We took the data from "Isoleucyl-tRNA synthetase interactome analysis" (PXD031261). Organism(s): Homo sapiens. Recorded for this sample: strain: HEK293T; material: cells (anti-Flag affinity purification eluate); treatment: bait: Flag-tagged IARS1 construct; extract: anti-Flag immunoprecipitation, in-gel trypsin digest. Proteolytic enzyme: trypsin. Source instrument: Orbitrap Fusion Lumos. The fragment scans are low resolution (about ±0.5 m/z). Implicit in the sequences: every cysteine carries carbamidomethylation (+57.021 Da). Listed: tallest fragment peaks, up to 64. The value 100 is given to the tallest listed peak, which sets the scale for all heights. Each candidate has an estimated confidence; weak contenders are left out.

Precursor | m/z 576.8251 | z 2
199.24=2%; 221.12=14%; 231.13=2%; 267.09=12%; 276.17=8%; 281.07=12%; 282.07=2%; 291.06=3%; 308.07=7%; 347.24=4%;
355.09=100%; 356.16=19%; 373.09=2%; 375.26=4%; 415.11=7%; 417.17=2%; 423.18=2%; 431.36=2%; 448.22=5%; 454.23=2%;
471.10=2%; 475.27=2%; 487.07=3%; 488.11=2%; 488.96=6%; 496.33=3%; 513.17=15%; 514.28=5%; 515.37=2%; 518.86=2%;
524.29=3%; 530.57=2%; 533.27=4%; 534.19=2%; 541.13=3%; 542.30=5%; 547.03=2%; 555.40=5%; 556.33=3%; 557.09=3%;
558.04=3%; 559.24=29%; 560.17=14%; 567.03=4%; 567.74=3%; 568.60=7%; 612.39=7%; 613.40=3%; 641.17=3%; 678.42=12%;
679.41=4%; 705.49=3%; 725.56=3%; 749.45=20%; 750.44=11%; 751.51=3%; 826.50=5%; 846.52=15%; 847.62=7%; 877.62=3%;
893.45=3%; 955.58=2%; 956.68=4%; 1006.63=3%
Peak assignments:
- y7, 749.45
- y9 2+, 513.17
- y6, 678.42
- y7 isotope, 750.44
- b3, 276.17
- y4, 448.22
- y6 isotope, 679.41
- y3, 347.24
- b9, 893.45
- y8, 877.62
- b7, 705.49
- b5, 475.27
- y4-NH3, 431.36
Sequences that fit:
1. GAFKAVMTSIK | very strong, 99%
Theoretical neutral mass: 1151.6373 Da; Bonds covered: 7 of 10; Protein: Isoleucine--tRNA ligase, cytoplasmic (IARS1, P41252); Location: 907-917; Precursor neutral mass: 1151.636 Da